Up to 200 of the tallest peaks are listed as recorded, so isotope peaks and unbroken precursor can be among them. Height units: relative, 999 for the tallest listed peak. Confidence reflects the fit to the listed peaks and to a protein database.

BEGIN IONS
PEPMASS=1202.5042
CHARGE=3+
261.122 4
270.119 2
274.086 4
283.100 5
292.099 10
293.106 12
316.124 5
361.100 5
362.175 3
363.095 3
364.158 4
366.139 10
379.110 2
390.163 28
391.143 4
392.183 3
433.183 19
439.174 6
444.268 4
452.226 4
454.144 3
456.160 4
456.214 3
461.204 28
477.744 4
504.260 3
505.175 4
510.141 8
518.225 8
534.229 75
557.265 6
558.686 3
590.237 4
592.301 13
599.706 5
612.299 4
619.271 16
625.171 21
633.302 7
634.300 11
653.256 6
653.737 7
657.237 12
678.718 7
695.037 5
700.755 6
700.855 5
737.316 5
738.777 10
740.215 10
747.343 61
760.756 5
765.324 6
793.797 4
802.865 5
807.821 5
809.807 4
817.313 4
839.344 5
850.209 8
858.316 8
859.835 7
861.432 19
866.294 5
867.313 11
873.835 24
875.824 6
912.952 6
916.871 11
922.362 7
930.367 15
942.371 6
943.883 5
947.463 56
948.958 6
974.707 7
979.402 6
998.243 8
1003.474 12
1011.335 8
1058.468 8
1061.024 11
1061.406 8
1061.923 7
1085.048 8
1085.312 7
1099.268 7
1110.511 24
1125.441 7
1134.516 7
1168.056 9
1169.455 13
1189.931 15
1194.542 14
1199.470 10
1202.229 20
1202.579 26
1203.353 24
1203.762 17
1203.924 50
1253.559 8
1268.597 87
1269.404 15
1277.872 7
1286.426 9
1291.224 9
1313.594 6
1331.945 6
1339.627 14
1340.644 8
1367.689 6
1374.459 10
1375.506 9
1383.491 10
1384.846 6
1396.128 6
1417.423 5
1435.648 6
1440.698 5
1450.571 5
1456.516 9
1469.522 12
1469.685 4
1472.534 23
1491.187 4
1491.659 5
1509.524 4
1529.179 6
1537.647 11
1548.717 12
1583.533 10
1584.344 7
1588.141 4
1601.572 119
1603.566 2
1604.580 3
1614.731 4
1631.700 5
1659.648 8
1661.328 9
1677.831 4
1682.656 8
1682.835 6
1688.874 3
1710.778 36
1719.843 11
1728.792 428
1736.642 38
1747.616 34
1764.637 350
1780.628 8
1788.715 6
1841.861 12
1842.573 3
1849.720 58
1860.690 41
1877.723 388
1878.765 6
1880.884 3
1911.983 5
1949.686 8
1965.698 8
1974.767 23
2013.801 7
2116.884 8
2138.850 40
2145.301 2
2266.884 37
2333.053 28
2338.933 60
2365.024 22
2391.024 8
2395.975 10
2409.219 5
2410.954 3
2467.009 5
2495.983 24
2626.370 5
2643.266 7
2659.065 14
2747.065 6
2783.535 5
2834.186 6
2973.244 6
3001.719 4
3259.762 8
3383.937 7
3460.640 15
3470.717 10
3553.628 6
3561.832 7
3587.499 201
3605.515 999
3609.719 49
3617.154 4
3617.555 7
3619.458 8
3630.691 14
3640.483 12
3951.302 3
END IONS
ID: MSC[Carbamidomethyl]MDNKDGSC[Carbamidomethyl]SVEYIPYEAGTYSLNVTYGGH (confidence 90%)
Modified residues: carbamidomethylation on C3 and carbamidomethylation on C11 | Molecular formula: C152H225N39O55S4 | Calculated mass: 3604.4891 Da | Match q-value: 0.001 | Protein match: Filamin-A (FLNA, P21333) | Position in protein: 1400-1431 | Cleavage: one end was not made by the enzyme | Order taken from the database: M1-C3, N6-K7, D8-C11, S12-V13, Y18-E19, G21-T22, S24-L25, G30-H32
Labelled peaks: 261.122 (internal PY), 270.119 (y3), 361.100 (b3-H2O), 379.110 (b3), 392.183 (internal VEY), 433.183 (y4), 461.204 (internal PYEA), 510.141 (b4), 518.225 (internal PYEAG), 534.229 (y5), 619.271 (internal PYEAGT), 625.171 (b5), 633.302 (y6), 678.718 (b12-NH3^2), 747.343 (y7), 867.313 (b7), 930.367 (b16-H2O^2), 947.463 (y9), 1058.468 (y19-H2O^2), 1110.511 (y10), 1125.441 (b19-NH3^2), 1169.455 (b20^2), 1194.542 (y11-NH3), 1268.597 (y12), 1269.404 (b11-NH3), 1286.426 (b11), 1339.627 (y13), 1472.534 (b13), 1491.187 (y27^2), 1583.533 (b14-H2O), 1601.572 (b14), 1614.731 (y15-NH3), 1710.778 (y16-H2O), 1728.792 (y16), 1736.642 (a15), 1747.616 (b15-NH3), 1764.637 (b15), 1841.861 (y17), 1849.720 (a16), 1860.690 (b16-NH3), 1877.723 (b16), 1974.767 (b17), 2266.884 (b19), 2495.983 (b22), 2659.065 (b23), 2973.244 (b26), 3605.515 (parent)

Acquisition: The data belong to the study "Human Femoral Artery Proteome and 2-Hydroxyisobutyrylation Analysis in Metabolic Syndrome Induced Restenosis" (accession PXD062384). The sample was prepared from Homo sapiens. The sample was digested using trypsin. For these measurements the instrument was timsTOF Pro. The software merged each recognised isotope cluster into one peak at charge 1.